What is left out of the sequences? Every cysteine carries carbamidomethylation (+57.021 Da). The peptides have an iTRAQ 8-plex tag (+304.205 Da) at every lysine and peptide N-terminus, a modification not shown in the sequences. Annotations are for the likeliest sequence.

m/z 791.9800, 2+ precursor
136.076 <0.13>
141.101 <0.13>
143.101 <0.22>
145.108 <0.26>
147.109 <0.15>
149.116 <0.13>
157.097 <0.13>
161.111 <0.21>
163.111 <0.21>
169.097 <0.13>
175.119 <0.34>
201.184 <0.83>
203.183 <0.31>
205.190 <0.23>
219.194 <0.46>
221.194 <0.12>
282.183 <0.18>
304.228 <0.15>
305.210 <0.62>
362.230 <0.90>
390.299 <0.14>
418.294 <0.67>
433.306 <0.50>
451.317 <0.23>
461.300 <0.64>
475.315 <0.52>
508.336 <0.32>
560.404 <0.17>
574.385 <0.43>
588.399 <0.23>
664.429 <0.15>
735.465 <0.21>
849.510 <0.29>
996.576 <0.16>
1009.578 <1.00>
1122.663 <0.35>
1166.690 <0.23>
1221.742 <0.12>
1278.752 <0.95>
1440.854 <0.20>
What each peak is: [(1009.58, "y10"), (362.23, "b1"), (461.30, "b2"), (305.21, "cleaved tag"), (433.31, "a2"), (574.39, "b3"), (1122.66, "y11"), (175.12, "y1"), (282.18, "LPA internal"), (1221.74, "y12")]
Candidates:
1) GVLPALAQGPLSR (0.90)
Theoretical neutral mass: 1581.9509 Da
Error: -3.5 ppm
Taxon: Phaeodactylum tricornutum

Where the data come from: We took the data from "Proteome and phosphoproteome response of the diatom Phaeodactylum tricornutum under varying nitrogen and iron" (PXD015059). organism=Phaeodactylum tricornutum. Sample conditions: material: cells. The sample was digested using trypsin. Analysis was carried out on LTQ Orbitrap Velos.